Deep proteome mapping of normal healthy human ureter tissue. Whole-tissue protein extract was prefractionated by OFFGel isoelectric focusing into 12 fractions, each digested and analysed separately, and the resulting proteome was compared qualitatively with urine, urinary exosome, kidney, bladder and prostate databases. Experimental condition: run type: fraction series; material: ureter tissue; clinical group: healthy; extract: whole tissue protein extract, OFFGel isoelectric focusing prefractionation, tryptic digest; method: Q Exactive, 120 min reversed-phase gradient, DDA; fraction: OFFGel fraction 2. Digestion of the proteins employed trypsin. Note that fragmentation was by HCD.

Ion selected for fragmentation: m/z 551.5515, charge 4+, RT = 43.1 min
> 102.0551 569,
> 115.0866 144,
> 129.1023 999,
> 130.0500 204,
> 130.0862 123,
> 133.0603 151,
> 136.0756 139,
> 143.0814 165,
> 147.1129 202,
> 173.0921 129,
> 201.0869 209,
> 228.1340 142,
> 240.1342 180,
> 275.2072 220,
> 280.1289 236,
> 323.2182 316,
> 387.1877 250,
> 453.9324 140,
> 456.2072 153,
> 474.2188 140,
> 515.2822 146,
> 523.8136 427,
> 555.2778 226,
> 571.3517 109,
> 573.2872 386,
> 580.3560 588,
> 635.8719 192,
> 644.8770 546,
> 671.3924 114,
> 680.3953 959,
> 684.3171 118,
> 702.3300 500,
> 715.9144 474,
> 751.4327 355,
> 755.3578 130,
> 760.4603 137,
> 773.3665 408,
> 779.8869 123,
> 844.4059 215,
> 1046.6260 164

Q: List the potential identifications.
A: (+42.01)-SEKSVEAAAELSAKDLKEKK [0.99]

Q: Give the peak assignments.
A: 102.0551 -> a1 | 115.0866 -> internal-AA-CO | 129.1023 -> y1-H2O | 130.0500 -> b1 | 130.0862 -> y1-NH3 | 143.0814 -> internal-AA | 147.1129 -> y1 | 173.0921 -> internal-EA-CO | 201.0869 -> internal-EA | 275.2072 -> y2 | 323.2182 -> y5(2+) | 387.1877 -> b3 | 453.9324 -> y12(3+) | 456.2072 -> b4-H2O | 474.2188 -> b4 | 523.8136 -> y9(2+) | 555.2778 -> b5-H2O | 571.3517 -> y10-H2O(2+) | 573.2872 -> b5 | 580.3560 -> y10(2+) | 635.8719 -> y11-H2O(2+) | 644.8770 -> y11(2+) | 671.3924 -> y12-H2O(2+) | 680.3953 -> y12(2+) | 684.3171 -> b6-H2O | 702.3300 -> b6 | 715.9144 -> y13(2+) | 751.4327 -> y14(2+) | 755.3578 -> b7-H2O | 760.4603 -> y6 | 773.3665 -> b7 | 779.8869 -> b15(2+) | 844.4059 -> b8 | 1046.6260 -> y9

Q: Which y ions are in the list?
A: y1, y2, y5, y6, y9, y10, y11, y12, y13 and y14.

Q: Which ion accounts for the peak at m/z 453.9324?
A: Ion: y12(3+). m/z: 453.9324. Corresponds to the last 12 residues (AELSAKDLKEKK), charge 3+.

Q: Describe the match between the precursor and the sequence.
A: Using the theoretical m/z of 551.5509, one obtains an error of +1.2 ppm.

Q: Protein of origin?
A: Parathymosin (PTMS, P20962), residues 2 to 21.